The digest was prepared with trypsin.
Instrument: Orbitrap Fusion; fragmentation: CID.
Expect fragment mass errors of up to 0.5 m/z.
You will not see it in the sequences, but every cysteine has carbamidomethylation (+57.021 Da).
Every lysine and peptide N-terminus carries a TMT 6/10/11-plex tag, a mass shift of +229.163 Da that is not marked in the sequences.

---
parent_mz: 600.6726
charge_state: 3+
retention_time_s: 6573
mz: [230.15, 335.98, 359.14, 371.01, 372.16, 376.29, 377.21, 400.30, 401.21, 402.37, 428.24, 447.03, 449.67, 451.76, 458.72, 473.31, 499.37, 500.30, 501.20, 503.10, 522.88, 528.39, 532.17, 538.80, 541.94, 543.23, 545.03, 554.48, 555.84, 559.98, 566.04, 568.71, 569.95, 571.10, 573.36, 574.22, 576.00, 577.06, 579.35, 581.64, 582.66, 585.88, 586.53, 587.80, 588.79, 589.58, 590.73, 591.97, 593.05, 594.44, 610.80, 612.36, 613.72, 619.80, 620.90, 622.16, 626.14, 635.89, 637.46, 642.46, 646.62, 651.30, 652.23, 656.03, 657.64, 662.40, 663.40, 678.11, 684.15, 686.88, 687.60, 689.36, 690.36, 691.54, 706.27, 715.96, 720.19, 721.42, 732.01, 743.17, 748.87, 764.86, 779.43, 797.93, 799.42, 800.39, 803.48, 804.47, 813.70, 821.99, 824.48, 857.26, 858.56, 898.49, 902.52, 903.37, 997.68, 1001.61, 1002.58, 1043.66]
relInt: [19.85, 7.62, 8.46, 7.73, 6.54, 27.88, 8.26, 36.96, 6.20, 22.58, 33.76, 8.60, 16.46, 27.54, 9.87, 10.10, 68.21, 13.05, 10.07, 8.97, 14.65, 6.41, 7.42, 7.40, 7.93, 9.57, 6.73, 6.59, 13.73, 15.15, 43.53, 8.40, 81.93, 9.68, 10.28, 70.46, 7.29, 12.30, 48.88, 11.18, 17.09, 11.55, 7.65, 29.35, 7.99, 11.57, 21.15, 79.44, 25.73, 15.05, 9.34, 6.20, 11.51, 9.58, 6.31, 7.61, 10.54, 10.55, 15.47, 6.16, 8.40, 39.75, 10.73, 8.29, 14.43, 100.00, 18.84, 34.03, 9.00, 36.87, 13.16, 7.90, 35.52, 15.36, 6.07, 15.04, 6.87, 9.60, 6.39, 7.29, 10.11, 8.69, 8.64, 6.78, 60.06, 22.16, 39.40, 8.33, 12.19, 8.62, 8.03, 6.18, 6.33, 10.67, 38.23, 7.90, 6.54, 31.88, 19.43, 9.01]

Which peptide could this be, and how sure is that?
1) EPSFIVVHYAGPVR (confidence 99%)

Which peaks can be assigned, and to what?
y4 at 428.24 | y6 at 662.40 | y7 at 799.42 | y7²⁺ at 400.30 | y8 at 898.49 | y8²⁺ at 449.67 | y9 at 997.68 | y10²⁺ at 555.84 | y13²⁺ at 721.42 | b1 at 359.14 | b3 at 543.23 | b4 at 690.36 | b5 at 803.48 | b6 at 902.52 | b7 at 1001.61 | b8²⁺ at 569.95 | b9²⁺ at 651.30 | b10²⁺ at 686.88 | b13²⁺ at 813.70 | b9-H2O²⁺ at 642.46 | b10-H2O²⁺ at 678.11 | y5 or y9²⁺ at 499.37 | y6 iso1 at 663.40 | b4 iso1 at 691.54 | y7 iso1 at 800.39 | b5 iso1 at 804.47 | b6 iso1 at 903.37 | b7 iso1 at 1002.58

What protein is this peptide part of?
Unconventional myosin-XIX (MYO19, Q96H55), residues 524 to 537.

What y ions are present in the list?
y4, y6, y7, y8, y9, y10 and y13.